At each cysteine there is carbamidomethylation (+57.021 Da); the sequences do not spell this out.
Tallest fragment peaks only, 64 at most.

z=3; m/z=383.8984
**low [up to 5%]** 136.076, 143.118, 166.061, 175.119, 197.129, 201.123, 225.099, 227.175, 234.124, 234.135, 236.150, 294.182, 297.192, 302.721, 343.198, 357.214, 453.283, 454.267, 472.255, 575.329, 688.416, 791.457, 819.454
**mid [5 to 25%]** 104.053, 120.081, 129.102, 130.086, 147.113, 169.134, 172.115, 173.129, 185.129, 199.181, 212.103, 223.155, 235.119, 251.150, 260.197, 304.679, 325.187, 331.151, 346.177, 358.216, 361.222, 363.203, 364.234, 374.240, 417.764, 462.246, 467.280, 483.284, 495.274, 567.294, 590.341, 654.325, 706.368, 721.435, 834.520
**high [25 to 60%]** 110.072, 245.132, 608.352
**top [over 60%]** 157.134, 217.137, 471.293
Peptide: ALMLLHPNIK [very strong]
Monoisotopic mass: 1148.6740 Da
Error: -0.5 ppm
Share of listed intensity explained: 79%
Backbone bonds with an ion: 8 of 9
Protein match: Phospholipase D2 (PLD2, O14939)
Location: 419-428
Precursor neutral mass: 1148.673 Da
Fragment annotation: imm. M 104.053 | imm. H 110.072 | y1-H2O 129.102 | y1-NH3 130.086 | y1 147.113 | a2 157.134 | b2 185.129 | int LL-CO 199.181 | int PN 212.103 | int LM-CO 217.137 | int LH-CO 223.155 | int LL 227.175 | int HP 235.119 | y4(2+) 236.150 | int LM 245.132 | int LH 251.150 | y2 260.197 | y5(2+) 304.679 | int PNI 325.187 | y3-NH3 357.214 | int LML 358.216 | y6(2+) 361.222 | int LLH 364.234 | y3 374.240 | y7(2+) 417.764 | y4-H2O 453.283 | y4-NH3 454.267 | int LHPN 462.246 | y4 471.293 | y8(2+) 483.284 | int MLLH 495.274 | y5 608.352 | y6 721.435 | y7 834.520

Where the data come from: The sample was sourced from Homo sapiens. Recorded for this sample: material: saliva; clinical group: healthy; fraction: 6. The digest was prepared with trypsin. How were the ions fragmented? By HCD.